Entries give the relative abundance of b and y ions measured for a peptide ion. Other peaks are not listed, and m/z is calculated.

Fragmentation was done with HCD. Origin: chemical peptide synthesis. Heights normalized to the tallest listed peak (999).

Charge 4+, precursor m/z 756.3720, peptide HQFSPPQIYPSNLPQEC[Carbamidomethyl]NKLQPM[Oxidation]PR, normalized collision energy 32
```text
moz=1513.725, rel=28, id=y12
moz=1098.537, rel=32, id=b9
moz=1044.504, rel=14, id=y17 2+
moz=962.972, rel=132, id=y16 2+
moz=935.473, rel=93, id=b8
moz=932.455, rel=16, id=b16 2+
moz=914.446, rel=24, id=y15 2+
moz=841.754, rel=14, id=y21 3+
moz=822.389, rel=138, id=b7
moz=813.908, rel=20, id=y13 2+
moz=757.403, rel=999, id=y6
moz=708.840, rel=14, id=y11 2+
moz=694.331, rel=20, id=b6
moz=644.810, rel=11, id=y10 2+
moz=644.318, rel=43, id=y5
moz=642.317, rel=34, id=y16 3+
moz=597.278, rel=72, id=b5
moz=516.260, rel=50, id=y4
moz=505.247, rel=16, id=y12 3+
moz=468.240, rel=42, id=b8 2+
moz=411.698, rel=61, id=b7 2+
moz=347.669, rel=18, id=b6 2+
moz=272.172, rel=23, id=y2
moz=175.119, rel=38, id=y1
```

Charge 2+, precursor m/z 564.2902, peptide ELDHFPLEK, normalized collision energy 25
```text
moz=981.468, rel=905, id=b8
moz=885.446, rel=603, id=y7
moz=852.425, rel=460, id=b7
moz=770.420, rel=465, id=y6
moz=739.341, rel=123, id=b6
moz=642.288, rel=657, id=b5
moz=633.361, rel=620, id=y5
moz=499.769, rel=479, id=y8 2+
moz=495.220, rel=343, id=b4
moz=491.237, rel=60, id=b8 2+
moz=486.292, rel=975, id=y4
moz=443.227, rel=935, id=y7 2+
moz=389.239, rel=61, id=y3
moz=385.713, rel=398, id=y6 2+
moz=358.161, rel=45, id=b3
moz=276.155, rel=436, id=y2
moz=243.134, rel=229, id=b2
moz=147.113, rel=999, id=y1
```

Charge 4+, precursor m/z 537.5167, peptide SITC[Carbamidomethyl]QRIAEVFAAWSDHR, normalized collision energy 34
```text
moz=1059.525, rel=79, id=b9
moz=989.459, rel=269, id=y8
moz=842.390, rel=569, id=y7
moz=771.353, rel=664, id=y6
moz=700.316, rel=665, id=y5
moz=649.648, rel=126, id=y16 3+
moz=544.767, rel=68, id=y9 2+
moz=530.266, rel=101, id=b9 2+
moz=514.237, rel=668, id=y4
moz=495.233, rel=148, id=y8 2+
moz=465.745, rel=139, id=b8 2+
moz=430.207, rel=293, id=y11 3+
moz=427.205, rel=82, id=y3
moz=421.699, rel=141, id=y7 2+
moz=386.180, rel=244, id=y6 2+
moz=350.662, rel=216, id=y5 2+
moz=312.178, rel=999, id=y2
moz=201.123, rel=556, id=b2
moz=175.119, rel=403, id=y1
```

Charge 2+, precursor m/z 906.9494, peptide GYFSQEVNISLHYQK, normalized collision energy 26
```text
moz=1445.738, rel=461, id=y12
moz=1358.706, rel=434, id=y11
moz=1230.648, rel=690, id=y10
moz=1101.605, rel=666, id=y9
moz=1002.537, rel=739, id=y8
moz=796.907, rel=668, id=y13 2+
moz=775.410, rel=999, id=y6
moz=723.373, rel=506, id=y12 2+
moz=712.294, rel=300, id=b6
moz=575.294, rel=420, id=y4
moz=455.193, rel=323, id=b4
moz=438.235, rel=437, id=y3
moz=221.092, rel=386, id=b2
```

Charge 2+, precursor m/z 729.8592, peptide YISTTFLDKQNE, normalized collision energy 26
```text
moz=1311.658, rel=29, id=b11
moz=1295.648, rel=29, id=y11
moz=1197.615, rel=117, id=b10
moz=1182.564, rel=999, id=y10
moz=1095.532, rel=149, id=y9
moz=1069.556, rel=26, id=b9
moz=994.484, rel=230, id=y8
moz=941.461, rel=36, id=b8
moz=893.436, rel=368, id=y7
moz=826.435, rel=17, id=b7
moz=746.368, rel=312, id=y6
moz=713.350, rel=47, id=b6
moz=656.333, rel=47, id=b11 2+
moz=648.328, rel=29, id=y11 2+
moz=633.284, rel=260, id=y5
moz=599.311, rel=28, id=b10 2+
moz=591.786, rel=18, id=y10 2+
moz=566.282, rel=35, id=b5
moz=548.269, rel=94, id=y9 2+
moz=518.257, rel=150, id=y4
moz=497.746, rel=17, id=y8 2+
moz=465.234, rel=15, id=b4
moz=447.222, rel=82, id=y7 2+
moz=390.162, rel=48, id=y3
moz=364.187, rel=143, id=b3
moz=277.155, rel=563, id=b2
moz=262.103, rel=170, id=y2
moz=148.060, rel=58, id=y1
```

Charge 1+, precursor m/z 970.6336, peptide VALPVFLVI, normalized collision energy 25
```text
moz=839.539, rel=424, id=b8
moz=800.528, rel=160, id=y7
moz=740.471, rel=662, id=b7
moz=687.444, rel=526, id=y6
moz=627.386, rel=999, id=b6
moz=480.318, rel=201, id=b5
moz=381.250, rel=120, id=b4
```